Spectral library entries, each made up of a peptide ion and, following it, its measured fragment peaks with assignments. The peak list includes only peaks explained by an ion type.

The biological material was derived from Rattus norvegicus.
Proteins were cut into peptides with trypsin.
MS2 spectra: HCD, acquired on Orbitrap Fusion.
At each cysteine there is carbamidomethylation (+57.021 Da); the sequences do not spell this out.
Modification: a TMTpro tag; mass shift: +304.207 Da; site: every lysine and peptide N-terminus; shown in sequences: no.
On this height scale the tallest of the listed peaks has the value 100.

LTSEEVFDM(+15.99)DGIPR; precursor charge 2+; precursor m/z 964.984
120.081  3 [imm. F]
157.108  2 [y1-H2O]
158.092  2 [y1-NH3]
175.119  12 [y1]
254.161  1 [y2-H2O]
255.145  28 [y2-NH3]
272.172  21 [y2]
305.214  16 [cleaved tag]
385.255  3 [y3]
390.303  15 [a1]
418.298  27 [b1]
442.277  100 [y4]
447.172  2 [int. TSEE]
519.346  9 [b2]
557.304  6 [y5]
606.377  3 [b3]
640.341  33 [y6-CH4SO]
704.338  5 [y6]
707.425  3 [a4]
735.420  10 [b4]
755.366  2 [y7-CH4SO]
836.467  2 [a5]
864.463  16 [b5]
902.435  2 [y8-CH4SO]
932.983  8 [precursor-CH4SO²⁺]
1001.501  3 [y9-CH4SO]
1110.600  3 [b7]
1111.603  3 [b7+i]
1130.545  3 [y10-CH4SO]
1131.551  3 [y10-CH4SO+i]
1194.555  2 [y10]
1225.627  4 [b8]
1226.628  6 [b8+i]
1346.624  1 [y12-CH4SO]
1423.686  3 [b10-CH4SO]
1447.667  4 [y13-CH4SO]
Confidence: very high, 99%

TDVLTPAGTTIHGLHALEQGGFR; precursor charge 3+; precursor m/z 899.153
120.081  7 [imm. F]
141.102  5 [int. PA-CO]
158.092  5 [y1-NH3]
169.097  11 [int. PA]
175.119  22 [y1]
195.087  19 [int. HG]
209.103  4 [int. HA]
226.118  20 [int. PAG]
251.150  7 [int. IH]
305.214  12 [cleaved tag]
308.172  19 [int. IHG]
322.187  5 [y2]
327.166  11 [int. TPAG]
379.209  12 [y3]
406.262  11 [b1]
428.213  7 [int. LEQG]
436.230  12 [y4]
445.231  5 [int. HGLH]
507.759  9 [y9²⁺]
521.289  65 [b2]
547.262  6 [y5-NH3]
564.288  31 [y5]
592.362  6 [a3]
592.812  6 [y11²⁺]
620.357  54 [b3]
652.334  4 [y12-H2O²⁺]
652.836  4 [y12-H2O²⁺+i]
661.341  27 [y12²⁺]
661.842  30 [y12²⁺+i]
693.331  20 [y6]
705.447  5 [a4]
733.441  64 [b4]
756.422  11 [b12²⁺]
756.924  13 [b12²⁺+i]
775.926  5 [b13-H2O²⁺]
784.933  21 [b13²⁺]
806.415  28 [y7]
806.493  6 [a5]
816.478  37 [b5-H2O]
834.489  100 [b5]
841.473  7 [b14²⁺]
877.452  47 [y8]
893.485  6 [precursor-NH3³⁺]
910.004  4 [b15²⁺]
931.486  13 [y18²⁺]
945.522  4 [b16²⁺]
982.010  5 [y19²⁺]
982.510  7 [y19²⁺+i]
1002.576  8 [b7]
1014.511  54 [y9]
1059.599  7 [b8]
1127.595  16 [y10]
1167.592  5 [y11-NH3]
1184.616  73 [y11]
1243.682  8 [b10-H2O]
1261.698  4 [b10]
1321.675  47 [y12]
1434.761  6 [y13]
1435.762  10 [y13+i]
1861.966  10 [y18]
1862.971  18 [y18+i]
Confidence: very high, 99%

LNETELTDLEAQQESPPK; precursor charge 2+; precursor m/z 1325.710
201.086  2 [int. EA]
257.125  2 [int. QQ]
258.108  2 [int. QE]
305.214  19 [cleaved tag]
390.303  7 [a1]
418.298  20 [b1]
451.319  38 [y1]
532.341  13 [b2]
548.372  27 [y2]
627.414  4 [y3-H2O]
633.388  3 [a3]
645.424  100 [y3]
661.383  15 [b3]
732.456  23 [y4]
762.429  5 [b4]
843.487  3 [y5-H2O]
861.499  4 [y5]
863.479  3 [a5]
891.473  21 [b5]
989.559  3 [y6]
1004.558  12 [b6]
1105.604  6 [b7]
1117.616  6 [y7]
1188.654  5 [y8]
1202.623  3 [b8-H2O]
1220.630  15 [b8]
1317.196  3 [precursor-NH3²⁺]
1333.717  6 [b9]
1430.780  4 [y10]
1462.753  6 [b10]
1533.794  5 [b11]
Confidence: very high, 99%

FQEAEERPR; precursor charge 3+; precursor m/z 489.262
120.081  56 [imm. F]
157.108  8 [y1-H2O]
158.092  11 [y1-NH3]
173.092  10 [int. EA-CO]
175.119  62 [y1]
201.087  12 [int. EA]
214.640  29 [y3²⁺]
254.161  15 [y2-H2O]
255.145  35 [y2-NH3]
258.108  18 [int. QE]
270.156  11 [y4-H2O²⁺]
272.171  100 [y2]
279.161  81 [y4²⁺]
286.151  6 [int. ER]
305.214  33 [cleaved tag]
379.201  52 [y6²⁺]
411.246  27 [y3-NH3]
424.288  25 [a1]
428.273  19 [y3]
452.283  97 [b1]
486.230  7 [int. AEER]
499.239  13 [y8-NH3²⁺]
507.751  12 [y8²⁺]
540.289  36 [y4-NH3]
552.346  8 [a2]
557.315  24 [y4]
580.341  44 [b2]
669.331  35 [y5-NH3]
681.390  6 [a3]
686.358  11 [y5]
709.384  37 [b3]
740.368  43 [y6-NH3]
757.395  21 [y6]
780.421  7 [b4]
868.427  7 [y7-H2O]
869.411  23 [y7-NH3]
886.437  16 [y7]
997.471  30 [y8-NH3]
1014.496  15 [y8]
Confidence: very high, 99%

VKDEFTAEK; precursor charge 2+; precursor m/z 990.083
305.214  81 [cleaved tag]
376.288  34 [a1]
404.283  40 [b1]
451.319  100 [y1]
580.362  30 [y2]
651.399  35 [y3]
700.407  12 [b7²⁺]
752.447  20 [y4]
836.584  31 [b2]
899.516  16 [y5]
951.610  78 [b3]
1028.557  37 [y6]
1080.651  25 [b4]
1143.585  17 [y7]
1227.723  21 [b5]
1328.769  21 [b6]
1399.807  14 [b7]
Confidence: very high, 99%